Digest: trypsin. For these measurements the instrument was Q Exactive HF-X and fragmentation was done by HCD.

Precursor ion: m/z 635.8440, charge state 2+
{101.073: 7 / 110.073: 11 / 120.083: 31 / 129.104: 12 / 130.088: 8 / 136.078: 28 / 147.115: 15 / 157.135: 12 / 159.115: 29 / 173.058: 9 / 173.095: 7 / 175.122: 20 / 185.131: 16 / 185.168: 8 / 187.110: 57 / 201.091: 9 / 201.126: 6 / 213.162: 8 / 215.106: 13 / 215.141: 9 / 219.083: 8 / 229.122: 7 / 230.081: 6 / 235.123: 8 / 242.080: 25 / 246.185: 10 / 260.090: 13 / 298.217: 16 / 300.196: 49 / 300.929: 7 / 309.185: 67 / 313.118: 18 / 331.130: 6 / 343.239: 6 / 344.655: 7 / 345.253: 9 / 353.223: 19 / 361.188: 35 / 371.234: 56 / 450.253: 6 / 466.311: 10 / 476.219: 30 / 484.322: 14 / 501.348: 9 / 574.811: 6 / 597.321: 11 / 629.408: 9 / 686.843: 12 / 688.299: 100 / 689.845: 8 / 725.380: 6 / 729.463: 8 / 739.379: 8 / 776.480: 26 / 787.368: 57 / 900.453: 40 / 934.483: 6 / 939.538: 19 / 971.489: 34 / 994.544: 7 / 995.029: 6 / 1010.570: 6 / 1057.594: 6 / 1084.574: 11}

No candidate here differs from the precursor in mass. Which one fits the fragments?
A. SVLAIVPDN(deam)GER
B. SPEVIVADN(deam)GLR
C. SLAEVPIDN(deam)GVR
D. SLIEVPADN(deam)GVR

Option A, SVLAIVPDN(deam)GER.

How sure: near certain
Peak labels:
y1 175.122
y3 361.188
y4 476.219
y6 688.299
y6++ 344.655
y7 787.368
y8 900.453
y9 971.489
y10 1084.574
b2 187.110
b3 300.196
b4 371.234
b5 484.322
b4-H2O 353.223
b5-H2O 466.311
a2 159.115
a4 343.239
LA-CO internal 157.135
N(deam)G internal 173.058
LA internal 185.131
VL-CO internal 185.168
VL internal 213.162
LAI internal 298.217